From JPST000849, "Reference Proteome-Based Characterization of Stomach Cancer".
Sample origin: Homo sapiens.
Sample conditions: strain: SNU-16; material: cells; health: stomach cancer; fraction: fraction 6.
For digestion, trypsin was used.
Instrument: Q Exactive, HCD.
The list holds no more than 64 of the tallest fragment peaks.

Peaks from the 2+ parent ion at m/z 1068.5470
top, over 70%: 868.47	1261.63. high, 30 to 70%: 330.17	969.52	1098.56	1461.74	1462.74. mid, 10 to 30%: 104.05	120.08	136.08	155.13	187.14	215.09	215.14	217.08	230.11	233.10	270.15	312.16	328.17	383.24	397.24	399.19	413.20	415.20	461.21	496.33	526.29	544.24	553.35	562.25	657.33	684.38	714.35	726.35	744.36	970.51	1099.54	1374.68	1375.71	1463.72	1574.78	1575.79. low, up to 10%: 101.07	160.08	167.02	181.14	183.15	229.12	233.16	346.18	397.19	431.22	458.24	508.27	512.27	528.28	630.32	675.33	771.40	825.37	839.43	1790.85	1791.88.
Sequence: MTLDTLSIYETPSMGLLDK[+8.0142] (0.99)
Chemical formula: C87[13C]6H154N18[15N]2O32S2
Monoisotopic mass: 2135.0621 Da
Precursor error: +8.1 ppm
Bonds covered: 15 of 18
Protein's organism: Homo sapiens
Order not shown by the fragments: M1-T2, S7-I8, P12-S13
Marked peaks: y8+ at 868.47; y11+ at 1261.63; y13+ M+1 at 1462.74; y13+ at 1461.74; y9+ at 969.52; y10+ at 1098.56; TLD internal at 330.17; y5+ at 553.35; b2+ at 233.10; b7-H2O+ at 744.36; b3-H2O+ at 328.17; b2-H2O+ at 215.09; b6-H2O+ at 657.33; b4+ at 461.21; b5-H2O+ at 544.24; TLD-H2O internal at 312.16; b5+ at 562.25; y1+ at 155.13; y6+ at 684.38; y3+ at 383.24; y2+ at 270.15; TL internal at 215.14; DT internal at 217.08; TL-CO internal at 187.14; immonium Y at 136.08; immonium M at 104.05; y4+ at 496.33; LD internal at 229.12; b3+ at 346.18; b6+ at 675.33; TLDT internal at 431.22